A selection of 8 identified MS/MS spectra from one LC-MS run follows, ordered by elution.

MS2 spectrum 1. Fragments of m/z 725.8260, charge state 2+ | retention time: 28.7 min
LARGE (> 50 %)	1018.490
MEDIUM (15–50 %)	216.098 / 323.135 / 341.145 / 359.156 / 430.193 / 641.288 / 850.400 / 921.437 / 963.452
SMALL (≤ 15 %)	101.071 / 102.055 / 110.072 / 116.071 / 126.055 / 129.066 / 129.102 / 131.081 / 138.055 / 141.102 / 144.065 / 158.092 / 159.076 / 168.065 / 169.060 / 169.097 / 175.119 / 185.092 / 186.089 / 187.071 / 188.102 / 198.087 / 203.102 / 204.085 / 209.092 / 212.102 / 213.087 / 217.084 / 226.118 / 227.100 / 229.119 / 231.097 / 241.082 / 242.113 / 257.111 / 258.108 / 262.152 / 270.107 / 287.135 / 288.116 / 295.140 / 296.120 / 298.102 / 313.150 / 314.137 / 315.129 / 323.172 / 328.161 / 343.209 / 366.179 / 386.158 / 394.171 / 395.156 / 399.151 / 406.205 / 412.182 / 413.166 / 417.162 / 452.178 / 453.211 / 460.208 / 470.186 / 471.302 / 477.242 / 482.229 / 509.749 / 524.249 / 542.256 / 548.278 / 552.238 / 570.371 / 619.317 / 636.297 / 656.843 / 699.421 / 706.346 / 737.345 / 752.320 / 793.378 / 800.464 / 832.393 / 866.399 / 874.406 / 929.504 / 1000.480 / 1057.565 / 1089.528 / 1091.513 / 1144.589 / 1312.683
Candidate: TEEGAPPQPSETHA - 0.99
Precursor neutral mass: 1449.637 Da
Fragment matches: y3 (328.16), y6 (641.29), y8 (866.40), y9 (963.45), y9++ (482.23), y11 (1091.51), b2 (231.10), b4 (417.16), y7-NH3 (752.32), b2-H2O (213.09), b4-H2O (399.15), b5-H2O (470.19), a2 (203.10), imm Q (101.07), imm E (102.06), imm H (110.07)

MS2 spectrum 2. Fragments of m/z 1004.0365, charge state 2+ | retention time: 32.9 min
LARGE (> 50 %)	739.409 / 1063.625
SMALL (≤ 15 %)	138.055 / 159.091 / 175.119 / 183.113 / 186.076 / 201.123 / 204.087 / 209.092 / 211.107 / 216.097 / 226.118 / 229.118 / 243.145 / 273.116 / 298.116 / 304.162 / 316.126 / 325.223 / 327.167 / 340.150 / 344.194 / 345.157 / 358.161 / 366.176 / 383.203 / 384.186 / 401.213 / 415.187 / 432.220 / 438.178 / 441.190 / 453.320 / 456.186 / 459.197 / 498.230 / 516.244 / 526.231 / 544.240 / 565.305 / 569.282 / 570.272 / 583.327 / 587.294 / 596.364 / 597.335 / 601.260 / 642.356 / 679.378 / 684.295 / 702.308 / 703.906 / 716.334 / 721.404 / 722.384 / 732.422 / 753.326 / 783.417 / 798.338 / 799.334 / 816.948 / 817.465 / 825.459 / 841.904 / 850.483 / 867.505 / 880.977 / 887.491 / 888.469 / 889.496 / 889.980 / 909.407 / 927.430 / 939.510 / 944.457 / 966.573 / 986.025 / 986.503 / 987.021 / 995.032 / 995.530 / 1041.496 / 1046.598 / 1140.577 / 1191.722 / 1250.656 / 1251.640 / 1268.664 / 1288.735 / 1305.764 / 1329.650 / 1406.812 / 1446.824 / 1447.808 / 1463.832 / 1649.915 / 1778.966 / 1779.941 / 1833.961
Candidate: EVEWGTNKPVKPPLQER - 0.99
Precursor neutral mass: 2006.058 Da
Fragment matches: y1 (175.12), y2 (304.16), y3 (432.22), y5 (642.36), y6 (739.41), y7 (867.51), y8 (966.57), y9 (1063.63), y10 (1191.72), y10++ (596.36), y11 (1305.76), y12 (1406.81), y12++ (703.91), y13 (1463.83), y13++ (732.42), y14 (1649.92), y14++ (825.46), y15 (1778.97), y15++ (889.98), y16++ (939.51), b2 (229.12), b3 (358.16), b4 (544.24), b5 (601.26), b6 (702.31), b9 (1041.50), b10 (1140.58), b11 (1268.66), y6-H2O (721.40), y6-NH3 (722.38), y7-NH3 (850.48), y9-NH3 (1046.60), y11-NH3 (1288.74), y14-NH3++ (816.95), y15-H2O++ (880.98), b2-H2O (211.11), b3-H2O (340.15), b4-H2O (526.23), b6-H2O (684.30), b7-H2O (798.34), b11-H2O (1250.66), b11-NH3 (1251.64), a2 (201.12), a4 (516.24), prec-H2O++ (995.03), prec-NH3++ (995.53), int TN (216.10), int NK (243.15), int KPV (325.22), int TNK (344.19), int WGT (345.16), int GTNK (401.21), int KPVK (453.32), int WGTN (459.20), imm W (159.09), b7-H2O M+1 (799.33)

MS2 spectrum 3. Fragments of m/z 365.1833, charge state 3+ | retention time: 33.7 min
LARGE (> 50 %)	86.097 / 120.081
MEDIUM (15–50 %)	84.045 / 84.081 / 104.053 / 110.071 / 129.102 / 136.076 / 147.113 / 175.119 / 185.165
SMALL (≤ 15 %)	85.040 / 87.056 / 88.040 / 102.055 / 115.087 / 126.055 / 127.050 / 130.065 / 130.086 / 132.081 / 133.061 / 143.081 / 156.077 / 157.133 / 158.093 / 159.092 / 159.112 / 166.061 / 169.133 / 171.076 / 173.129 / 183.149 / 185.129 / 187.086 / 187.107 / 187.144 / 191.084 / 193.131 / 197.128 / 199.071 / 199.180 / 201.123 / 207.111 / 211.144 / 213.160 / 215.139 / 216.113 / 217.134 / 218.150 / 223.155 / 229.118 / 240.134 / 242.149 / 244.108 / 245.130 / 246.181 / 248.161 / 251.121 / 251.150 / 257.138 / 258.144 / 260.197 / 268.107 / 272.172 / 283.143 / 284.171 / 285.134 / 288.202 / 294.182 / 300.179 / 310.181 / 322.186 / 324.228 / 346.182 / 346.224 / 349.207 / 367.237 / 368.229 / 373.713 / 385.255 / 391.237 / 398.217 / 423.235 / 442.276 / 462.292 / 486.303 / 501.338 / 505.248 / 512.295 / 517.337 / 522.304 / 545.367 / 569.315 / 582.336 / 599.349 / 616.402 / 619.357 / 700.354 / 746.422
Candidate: ESMFHLTTK - 0.99
Precursor neutral mass: 1092.528 Da
Fragment matches: y1 (147.11), y2 (248.16), y3 (349.21), y4 (462.29), y5 (599.35), y5++ (300.18), y6 (746.42), y6++ (373.71), y1-H2O (129.10), y1-NH3 (130.09), b2-H2O (199.07), a1 (102.06), int FHL (398.22), imm E-H2O (84.05), imm K-NH3 (84.08), imm L/I (86.10), imm M (104.05), imm H (110.07), imm F (120.08)

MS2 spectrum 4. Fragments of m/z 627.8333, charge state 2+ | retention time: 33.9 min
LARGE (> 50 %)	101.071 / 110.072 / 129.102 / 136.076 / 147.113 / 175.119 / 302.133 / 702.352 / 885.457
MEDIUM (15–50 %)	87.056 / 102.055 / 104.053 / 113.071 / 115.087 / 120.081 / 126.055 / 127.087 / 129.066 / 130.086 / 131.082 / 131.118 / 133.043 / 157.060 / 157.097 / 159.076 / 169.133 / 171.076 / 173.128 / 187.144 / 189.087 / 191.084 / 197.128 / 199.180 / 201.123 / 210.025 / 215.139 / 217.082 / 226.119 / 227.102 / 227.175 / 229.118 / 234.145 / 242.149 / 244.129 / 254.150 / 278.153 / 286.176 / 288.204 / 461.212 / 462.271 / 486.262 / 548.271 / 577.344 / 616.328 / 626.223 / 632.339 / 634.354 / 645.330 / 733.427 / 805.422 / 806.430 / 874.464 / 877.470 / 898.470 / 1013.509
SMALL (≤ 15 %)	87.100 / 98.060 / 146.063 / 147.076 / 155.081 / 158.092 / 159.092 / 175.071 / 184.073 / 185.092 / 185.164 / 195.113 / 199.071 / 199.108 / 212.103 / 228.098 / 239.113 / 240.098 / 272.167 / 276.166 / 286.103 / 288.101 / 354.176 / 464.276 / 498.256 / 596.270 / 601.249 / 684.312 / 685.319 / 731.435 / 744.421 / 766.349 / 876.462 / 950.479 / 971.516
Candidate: LQQPATSWAPR - 0.90
Precursor neutral mass: 1253.652 Da
Fragment matches: y1 (175.12), y2 (272.17), y5 (616.33), y8 (885.46), y9 (1013.51), b2 (242.15), y1-NH3 (158.09), y9-H2O++ (498.26), imm Q (101.07), imm W (159.09)

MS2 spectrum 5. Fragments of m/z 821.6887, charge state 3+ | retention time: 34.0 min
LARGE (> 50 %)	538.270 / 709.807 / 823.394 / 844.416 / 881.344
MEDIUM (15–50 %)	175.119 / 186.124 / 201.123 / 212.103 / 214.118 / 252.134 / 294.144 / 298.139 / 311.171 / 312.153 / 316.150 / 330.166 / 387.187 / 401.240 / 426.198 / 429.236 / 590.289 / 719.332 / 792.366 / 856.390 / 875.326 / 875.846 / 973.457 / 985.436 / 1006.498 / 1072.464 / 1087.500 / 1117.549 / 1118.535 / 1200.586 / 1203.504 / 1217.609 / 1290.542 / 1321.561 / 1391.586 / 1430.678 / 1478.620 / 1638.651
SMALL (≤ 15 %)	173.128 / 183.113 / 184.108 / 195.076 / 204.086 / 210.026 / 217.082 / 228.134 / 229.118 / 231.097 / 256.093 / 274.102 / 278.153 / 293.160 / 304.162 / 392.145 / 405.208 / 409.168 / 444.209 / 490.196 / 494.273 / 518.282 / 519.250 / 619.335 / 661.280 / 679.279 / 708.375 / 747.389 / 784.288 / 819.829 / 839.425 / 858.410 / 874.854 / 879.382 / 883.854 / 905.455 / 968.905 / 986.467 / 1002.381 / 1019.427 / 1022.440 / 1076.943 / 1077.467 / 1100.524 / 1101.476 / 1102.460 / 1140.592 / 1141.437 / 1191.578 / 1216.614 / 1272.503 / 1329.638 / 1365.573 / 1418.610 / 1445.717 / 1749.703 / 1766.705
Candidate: NPVDTGIQC(+57.02)STSMSEHEANTER - 0.99
Precursor neutral mass: 2462.044 Da
Fragment matches: y1 (175.12), y2 (304.16), y3 (405.21), y4 (519.25), y5 (590.29), y6 (719.33), y7 (856.39), y10 (1203.50), y11 (1290.54), y14 (1638.65), y14++ (819.83), y15 (1766.71), y15++ (883.85), y17++ (968.91), y18++ (1019.43), y19++ (1076.94), b2 (212.10), b3 (311.17), b4 (426.20), b9 (985.44), b10 (1072.46), b13 (1391.59), b14 (1478.62), y15-NH3 (1749.70), y15-H2O++ (874.85), b2-NH3 (195.08), b3-H2O (293.16), b3-NH3 (294.14), b4-NH3 (409.17), a2 (184.11), int DTG-H2O (256.09), int DTG (274.10), int VDT-H2O (298.14), int PVD (312.15), int VDT (316.15), int DTGI (387.19)

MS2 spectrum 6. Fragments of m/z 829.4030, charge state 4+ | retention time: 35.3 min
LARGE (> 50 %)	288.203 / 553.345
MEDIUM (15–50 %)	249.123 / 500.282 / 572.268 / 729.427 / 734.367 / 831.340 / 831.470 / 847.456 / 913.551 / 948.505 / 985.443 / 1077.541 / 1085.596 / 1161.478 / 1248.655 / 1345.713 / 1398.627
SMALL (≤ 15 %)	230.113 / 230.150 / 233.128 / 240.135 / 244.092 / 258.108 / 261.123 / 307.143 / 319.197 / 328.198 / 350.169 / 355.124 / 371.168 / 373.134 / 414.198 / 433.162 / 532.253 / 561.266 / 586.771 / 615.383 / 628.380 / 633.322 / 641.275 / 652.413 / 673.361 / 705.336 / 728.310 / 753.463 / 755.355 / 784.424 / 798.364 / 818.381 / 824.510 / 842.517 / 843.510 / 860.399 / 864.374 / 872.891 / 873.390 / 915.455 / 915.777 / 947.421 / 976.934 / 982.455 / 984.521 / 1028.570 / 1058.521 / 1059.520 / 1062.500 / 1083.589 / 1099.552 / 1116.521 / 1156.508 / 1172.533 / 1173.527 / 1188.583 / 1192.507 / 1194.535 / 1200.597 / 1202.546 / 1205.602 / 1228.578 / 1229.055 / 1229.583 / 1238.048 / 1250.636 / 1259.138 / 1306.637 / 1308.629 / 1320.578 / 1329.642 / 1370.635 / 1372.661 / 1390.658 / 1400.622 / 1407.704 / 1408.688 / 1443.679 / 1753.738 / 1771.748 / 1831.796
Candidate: AKQEDPEPQGYREESPQPYGDALTKPDIR - 0.99
Precursor neutral mass: 3313.583 Da
Fragment matches: y2 (288.20), y4 (500.28), y5 (628.38), y6 (729.43), y7 (842.52), y8 (913.55), y9 (1028.57), y10 (1085.60), y11 (1248.66), y12 (1345.71), y12++ (673.36), y22++ (1259.14), b3 (328.20), b5 (572.27), b7 (798.36), b15++ (872.89), b17++ (985.44), y7-H2O (824.51), b10-H2O (1062.50), b15-NH3++ (864.37), b17-NH3++ (976.93), int GDA (244.09), int QED-H2O (355.12), int QED (373.13), b15++ M+1 (873.39)
Likely interfering peptide: TLNETDC(+57.02)ATVPPAIR, charge 2, m/z 829.42; its peaks: y5 (553.35), y6 (652.41), y7 (753.46), y10 (1099.55), y12 (1329.64), b13 (1370.64)

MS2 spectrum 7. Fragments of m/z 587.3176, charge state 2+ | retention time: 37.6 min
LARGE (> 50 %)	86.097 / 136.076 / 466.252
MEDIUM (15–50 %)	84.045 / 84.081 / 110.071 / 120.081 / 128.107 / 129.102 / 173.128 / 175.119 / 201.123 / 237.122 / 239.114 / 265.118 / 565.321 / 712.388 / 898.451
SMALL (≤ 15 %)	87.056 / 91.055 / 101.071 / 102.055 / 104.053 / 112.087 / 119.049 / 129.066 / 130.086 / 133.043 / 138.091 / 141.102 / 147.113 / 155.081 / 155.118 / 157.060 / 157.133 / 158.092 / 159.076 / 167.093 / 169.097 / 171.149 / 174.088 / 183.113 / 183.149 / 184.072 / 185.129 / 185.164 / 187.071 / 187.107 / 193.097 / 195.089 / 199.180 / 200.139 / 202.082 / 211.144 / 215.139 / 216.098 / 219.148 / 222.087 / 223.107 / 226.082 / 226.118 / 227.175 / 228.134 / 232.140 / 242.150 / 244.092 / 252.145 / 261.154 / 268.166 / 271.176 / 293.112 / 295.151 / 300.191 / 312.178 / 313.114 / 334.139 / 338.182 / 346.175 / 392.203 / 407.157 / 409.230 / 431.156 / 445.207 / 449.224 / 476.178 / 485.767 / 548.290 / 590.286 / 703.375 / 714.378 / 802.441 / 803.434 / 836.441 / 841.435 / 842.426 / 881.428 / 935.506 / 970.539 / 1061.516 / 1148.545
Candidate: THVFDLSINK - 0.90
Precursor neutral mass: 1172.621 Da
Fragment matches: y1 (147.11), y2 (261.15), y7 (836.44), y8 (935.51), b2 (239.11), b3 (338.18), y1-H2O (129.10), y1-NH3 (130.09), imm K-NH3 (84.08), imm L/I (86.10), imm N (87.06), imm H (110.07), imm F (120.08)

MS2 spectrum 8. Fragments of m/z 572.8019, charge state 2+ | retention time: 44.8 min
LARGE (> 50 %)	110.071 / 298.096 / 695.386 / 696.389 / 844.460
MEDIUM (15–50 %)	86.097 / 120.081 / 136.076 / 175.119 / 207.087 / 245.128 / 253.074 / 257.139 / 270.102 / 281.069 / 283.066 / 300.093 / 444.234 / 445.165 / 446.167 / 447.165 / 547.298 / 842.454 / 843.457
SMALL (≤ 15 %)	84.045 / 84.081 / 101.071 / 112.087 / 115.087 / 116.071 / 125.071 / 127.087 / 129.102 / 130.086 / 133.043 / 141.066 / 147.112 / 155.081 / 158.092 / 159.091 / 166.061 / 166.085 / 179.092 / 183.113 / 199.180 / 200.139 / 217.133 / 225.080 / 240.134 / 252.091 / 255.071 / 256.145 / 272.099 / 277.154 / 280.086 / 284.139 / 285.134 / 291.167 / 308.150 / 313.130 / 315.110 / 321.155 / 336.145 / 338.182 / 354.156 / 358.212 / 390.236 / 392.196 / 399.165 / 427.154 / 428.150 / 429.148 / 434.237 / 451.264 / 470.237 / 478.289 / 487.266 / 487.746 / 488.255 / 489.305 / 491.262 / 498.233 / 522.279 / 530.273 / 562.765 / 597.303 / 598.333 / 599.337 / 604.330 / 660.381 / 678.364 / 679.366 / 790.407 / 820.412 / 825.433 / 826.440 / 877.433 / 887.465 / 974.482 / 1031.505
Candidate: GTVPWDVVGSK - 0.90
Precursor neutral mass: 1143.589 Da
Fragment matches: y1 (147.11), y3 (291.17), y4 (390.24), y5 (489.31), y6 (604.33), y7 (790.41), y8 (887.47), y8++ (444.23), y1-H2O (129.10), y1-NH3 (130.09), b2-H2O (141.07), b3-H2O (240.13), imm K-NH3 (84.08), imm W (159.09)

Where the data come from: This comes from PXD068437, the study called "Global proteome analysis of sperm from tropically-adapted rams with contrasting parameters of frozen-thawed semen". The sample material stems from Ovis aries. Label-free shotgun proteomics of sperm from tropically adapted hair rams classified as high or low semen freezability based on the loss of post-thaw motility. Each ram contributed two pooled sperm samples, from odd- and even-numbered collection days, each run in technical duplicate. The aim was to find proteins linked to sperm cryotolerance. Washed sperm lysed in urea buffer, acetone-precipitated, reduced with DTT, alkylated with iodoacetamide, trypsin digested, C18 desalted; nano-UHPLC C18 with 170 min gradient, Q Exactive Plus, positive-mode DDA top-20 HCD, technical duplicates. Experimental condition: strain: hair sheep. Proteins were proteolysed with trypsin. Data were collected on Q Exactive Plus.